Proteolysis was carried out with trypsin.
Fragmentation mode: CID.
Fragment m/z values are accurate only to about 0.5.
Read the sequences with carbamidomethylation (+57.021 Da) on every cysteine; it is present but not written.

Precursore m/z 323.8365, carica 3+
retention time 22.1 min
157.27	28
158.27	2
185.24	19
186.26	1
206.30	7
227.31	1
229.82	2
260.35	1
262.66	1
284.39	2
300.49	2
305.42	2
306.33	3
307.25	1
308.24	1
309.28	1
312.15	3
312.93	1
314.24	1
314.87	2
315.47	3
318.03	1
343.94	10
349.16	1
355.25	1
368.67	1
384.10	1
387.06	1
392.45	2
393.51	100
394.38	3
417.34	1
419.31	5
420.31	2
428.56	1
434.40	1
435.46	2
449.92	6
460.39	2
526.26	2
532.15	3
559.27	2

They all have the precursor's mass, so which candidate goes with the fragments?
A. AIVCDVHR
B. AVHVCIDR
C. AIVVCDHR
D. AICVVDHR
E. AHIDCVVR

A
Matches (b and y ions) = 9 for A, 3 for B, 6 for C, 6 for D and 2 for E.

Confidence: 99%
Peaks accounted for: y2 = 312.15, y3++ = 206.30, y5++ = 343.94, y6++ = 393.51, y7++ = 449.92, b2 = 185.24